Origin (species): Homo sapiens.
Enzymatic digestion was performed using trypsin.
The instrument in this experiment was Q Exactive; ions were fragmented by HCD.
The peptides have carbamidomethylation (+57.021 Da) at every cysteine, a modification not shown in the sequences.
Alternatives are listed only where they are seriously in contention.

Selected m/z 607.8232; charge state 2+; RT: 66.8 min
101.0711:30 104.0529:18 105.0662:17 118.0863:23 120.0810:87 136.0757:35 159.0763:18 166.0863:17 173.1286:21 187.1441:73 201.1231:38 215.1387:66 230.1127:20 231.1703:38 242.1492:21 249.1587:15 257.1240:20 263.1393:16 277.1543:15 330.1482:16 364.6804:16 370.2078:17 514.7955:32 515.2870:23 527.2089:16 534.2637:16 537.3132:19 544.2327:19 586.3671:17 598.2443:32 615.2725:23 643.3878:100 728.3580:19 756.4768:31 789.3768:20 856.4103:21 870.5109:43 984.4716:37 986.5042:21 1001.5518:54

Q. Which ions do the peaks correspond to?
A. y1 = 118.09, y2 = 231.17, b2 = 159.08, b3 = 230.11, b6 = 544.23, b7 = 615.27, b8 = 728.36, b9 = 856.41, b10 = 984.47, b6-NH3 = 527.21, b7-NH3 = 598.24, int. NAA = 257.12, int. LQQ = 370.21, imm(Q) = 101.07

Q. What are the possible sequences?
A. SAAENAALQQLV [99%]

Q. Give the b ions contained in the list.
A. b2, b3, b6, b7, b8, b9 and b10.

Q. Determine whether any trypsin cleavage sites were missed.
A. None present.

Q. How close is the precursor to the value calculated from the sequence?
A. Against the calculated m/z of 607.8224, the error is +1.3 ppm.